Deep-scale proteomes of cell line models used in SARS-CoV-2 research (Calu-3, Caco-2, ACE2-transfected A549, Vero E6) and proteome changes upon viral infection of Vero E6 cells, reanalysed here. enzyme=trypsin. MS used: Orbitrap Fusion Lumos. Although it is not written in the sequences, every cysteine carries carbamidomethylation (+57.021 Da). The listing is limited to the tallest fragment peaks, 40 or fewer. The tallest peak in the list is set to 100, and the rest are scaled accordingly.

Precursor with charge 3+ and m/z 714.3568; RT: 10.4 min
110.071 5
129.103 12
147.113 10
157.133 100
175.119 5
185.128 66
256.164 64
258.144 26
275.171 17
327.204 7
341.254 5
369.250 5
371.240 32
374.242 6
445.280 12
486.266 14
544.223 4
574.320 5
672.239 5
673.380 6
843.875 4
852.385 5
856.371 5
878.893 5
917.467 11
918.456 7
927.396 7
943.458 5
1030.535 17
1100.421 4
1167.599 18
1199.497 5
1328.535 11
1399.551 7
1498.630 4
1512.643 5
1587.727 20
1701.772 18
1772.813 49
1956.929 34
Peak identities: y1 (147.11) | y2 (275.17) | y3 (374.24) | y4 (445.28) | y5 (574.32) | y6 (673.38) | y8 (917.47) | y9 (1030.54) | y10 (1167.60) | y14 (1587.73) | y15 (1701.77) | y16 (1772.81) | y17²⁺ (943.46) | y18 (1956.93) | b2 (185.13) | b3 (256.16) | b4 (369.25) | y1-H2O (129.10) | y2-NH3 (258.14) | a2 (157.13) | a4 (341.25) | H immonium (110.07)
Ranked matches:
- AIALANSDSMHIEDVEAVQK - high
Calculated monoisotopic mass: 2140.0470 Da
Mass error: +0.7 ppm
Share of listed intensity explained: 79%
Cleavages seen: 14 of 19
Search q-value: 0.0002
Observed mass: 2140.049 Da